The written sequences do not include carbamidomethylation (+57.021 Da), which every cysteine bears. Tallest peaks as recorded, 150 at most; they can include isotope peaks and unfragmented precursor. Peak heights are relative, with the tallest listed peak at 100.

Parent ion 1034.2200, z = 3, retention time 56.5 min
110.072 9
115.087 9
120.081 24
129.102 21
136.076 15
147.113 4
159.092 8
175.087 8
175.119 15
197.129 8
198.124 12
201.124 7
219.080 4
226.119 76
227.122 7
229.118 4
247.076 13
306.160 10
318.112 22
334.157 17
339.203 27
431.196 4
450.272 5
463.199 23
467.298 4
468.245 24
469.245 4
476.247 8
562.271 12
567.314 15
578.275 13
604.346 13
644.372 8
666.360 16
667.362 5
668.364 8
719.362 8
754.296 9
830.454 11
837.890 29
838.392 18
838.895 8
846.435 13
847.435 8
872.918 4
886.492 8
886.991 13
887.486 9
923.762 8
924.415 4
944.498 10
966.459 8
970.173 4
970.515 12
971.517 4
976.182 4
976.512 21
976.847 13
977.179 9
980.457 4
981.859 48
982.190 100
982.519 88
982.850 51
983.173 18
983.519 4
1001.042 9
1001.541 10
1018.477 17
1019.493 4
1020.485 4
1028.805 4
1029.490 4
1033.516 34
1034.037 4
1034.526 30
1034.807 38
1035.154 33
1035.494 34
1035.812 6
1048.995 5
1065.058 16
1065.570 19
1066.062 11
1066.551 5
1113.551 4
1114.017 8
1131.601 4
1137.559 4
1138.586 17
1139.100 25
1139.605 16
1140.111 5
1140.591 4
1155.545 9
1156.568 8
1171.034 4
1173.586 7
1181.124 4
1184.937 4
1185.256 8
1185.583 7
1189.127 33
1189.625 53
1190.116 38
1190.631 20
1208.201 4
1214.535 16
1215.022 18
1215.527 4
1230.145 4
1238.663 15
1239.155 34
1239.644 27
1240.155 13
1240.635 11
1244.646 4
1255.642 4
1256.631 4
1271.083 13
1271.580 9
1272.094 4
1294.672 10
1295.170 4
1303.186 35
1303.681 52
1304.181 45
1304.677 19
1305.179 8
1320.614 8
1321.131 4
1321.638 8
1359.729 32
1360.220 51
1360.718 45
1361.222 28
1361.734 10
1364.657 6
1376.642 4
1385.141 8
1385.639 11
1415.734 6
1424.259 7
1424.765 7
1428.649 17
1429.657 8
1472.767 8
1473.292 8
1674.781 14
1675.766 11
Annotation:
y1 +K	147.11
y5	476.25
y6 +K	604.35
y7 +D	719.36
y10 +TAE	1020.49
y17 2+	886.49
y20 2+ +EID	1065.06
y21 2+ +F	1138.59
y22 2+ +T	1189.13
y23 2+ +V	1238.66
y24 2+ +E	1303.19
y25 2+ +I	1359.73
y27 3+ +PQ	981.86
y23-NH3 2+	1230.15
y24-NH3 2+	1294.67
a2	129.10
immonium F	120.08
y17 2+ M+1	886.99
y17 2+ M+2	887.49
y27 3+ M+1	982.19
y27 3+ M+2	982.52
y27 3+ M+3	982.85
y22 2+ M+1	1189.63
y22 2+ M+2	1190.12
y23 2+ M+1	1239.16
y24-NH3 2+ M+1	1295.17
y24 2+ M+1	1303.68
y24 2+ M+2	1304.18
y24 2+ M+3	1304.68
y25 2+ M+1	1360.22
y25 2+ M+2	1360.72
y25 2+ M+3	1361.22
Peptide call: GVPQIEVTFEIDVNGILRVTAEDKGTGNK with an M+1 precursor
Match probability: 0.85
Runners-up: anything else 0.15
Chemical formula: C135H223N37O46; Monoisotopic mass: 3098.6248 Da; Bonds covered: 13 of 28; From protein: Endoplasmic reticulum chaperone BiP (HSPA5, P11021); Taxon: Homo sapiens; Measured neutral mass: 3099.638 Da (M+1 peak); Order not shown by the fragments: G1-V2, P3-Q4, E10-D12, V13-V19, T20-E22, G25-N28

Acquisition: Sample organism: Homo sapiens. Digestion protease: trypsin. Fragmentation type: HCD.